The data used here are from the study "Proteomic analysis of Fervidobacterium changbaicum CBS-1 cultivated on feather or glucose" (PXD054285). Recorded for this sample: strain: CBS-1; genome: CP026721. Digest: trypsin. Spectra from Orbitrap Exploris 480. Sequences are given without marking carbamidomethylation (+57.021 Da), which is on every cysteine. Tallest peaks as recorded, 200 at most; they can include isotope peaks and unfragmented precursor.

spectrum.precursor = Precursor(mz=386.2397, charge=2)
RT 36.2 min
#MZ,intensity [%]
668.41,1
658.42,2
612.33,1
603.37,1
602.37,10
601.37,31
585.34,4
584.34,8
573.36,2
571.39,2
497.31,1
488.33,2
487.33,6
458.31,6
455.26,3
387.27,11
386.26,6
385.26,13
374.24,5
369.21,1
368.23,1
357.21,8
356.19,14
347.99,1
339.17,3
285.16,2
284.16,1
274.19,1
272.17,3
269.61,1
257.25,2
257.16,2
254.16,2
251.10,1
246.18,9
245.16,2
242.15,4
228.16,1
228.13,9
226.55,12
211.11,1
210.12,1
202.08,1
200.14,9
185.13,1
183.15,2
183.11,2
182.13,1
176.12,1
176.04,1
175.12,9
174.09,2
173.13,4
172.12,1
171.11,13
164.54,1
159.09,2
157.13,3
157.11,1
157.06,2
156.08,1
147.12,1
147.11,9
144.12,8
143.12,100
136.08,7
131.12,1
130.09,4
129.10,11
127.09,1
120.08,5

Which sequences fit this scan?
{"GINLQVK": 0.95}

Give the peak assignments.
y1-H2O = 129.10, y1-NH3 = 130.09, a2 = 143.12, a2 13C = 144.12, y1 = 147.11, b2 = 171.11, b2 13C = 172.12, int(IN-CO) = 200.14, int(IN) = 228.13, int(LQ) = 242.15, y2 = 246.18, a3 = 257.16, b3 = 285.16, y3-NH3 = 357.21, y3 = 374.24, int(NLQV) = 455.26, y4 = 487.33, y4 13C = 488.33, y5-NH3 = 584.34, y5-NH3 13C = 585.34, y5 = 601.37, y5 13C = 602.37, y5 13C2 = 603.37